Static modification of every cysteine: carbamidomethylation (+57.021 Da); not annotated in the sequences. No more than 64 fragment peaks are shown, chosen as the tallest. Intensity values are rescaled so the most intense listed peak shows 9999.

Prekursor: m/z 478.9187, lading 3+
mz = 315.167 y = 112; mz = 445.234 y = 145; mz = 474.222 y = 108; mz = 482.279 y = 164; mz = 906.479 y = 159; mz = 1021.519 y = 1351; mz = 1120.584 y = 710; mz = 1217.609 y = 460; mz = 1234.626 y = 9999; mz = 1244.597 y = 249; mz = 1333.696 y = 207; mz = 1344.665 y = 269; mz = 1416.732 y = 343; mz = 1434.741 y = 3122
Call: TVNVDSSHIIHGR, 99%
Modifications: none | Calculated monoisotopic mass: 1433.7375 Da | Share of listed intensity explained: 94% | Cleavages seen: 6 of 12 | Source protein: Cubilin (Cubn, Q9JLB4) | Position in protein: 1881-1893 | Peptide ends: one end was not made by the enzyme | Residues whose order the peaks leave open: S6-I9, I10-R13
Explained peaks:
mz = 315.167 y = 112 ion = b3; mz = 445.234 y = 145 ion = y8-NH3^2; mz = 474.222 y = 108 ion = ?; mz = 482.279 y = 164 ion = y4; mz = 906.479 y = 159 ion = y8; mz = 1021.519 y = 1351 ion = y9; mz = 1120.584 y = 710 ion = y10; mz = 1217.609 y = 460 ion = y11-NH3; mz = 1234.626 y = 9999 ion = y11; mz = 1244.597 y = 249 ion = ?; mz = 1333.696 y = 207 ion = y12; mz = 1344.665 y = 269 ion = ?; mz = 1416.732 y = 343 ion = ?; mz = 1434.741 y = 3122 ion = parent

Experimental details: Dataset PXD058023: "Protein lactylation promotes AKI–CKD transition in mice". This one is from Mus musculus. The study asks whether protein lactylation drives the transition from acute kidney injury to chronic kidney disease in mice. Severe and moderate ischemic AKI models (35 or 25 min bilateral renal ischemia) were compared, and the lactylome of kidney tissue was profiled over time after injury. The sample: material: kidney. The proteins were cleaved with trypsin. Analysis was carried out on timsTOF Pro. Fragments with a clear isotope pattern were recalculated as singly charged ions.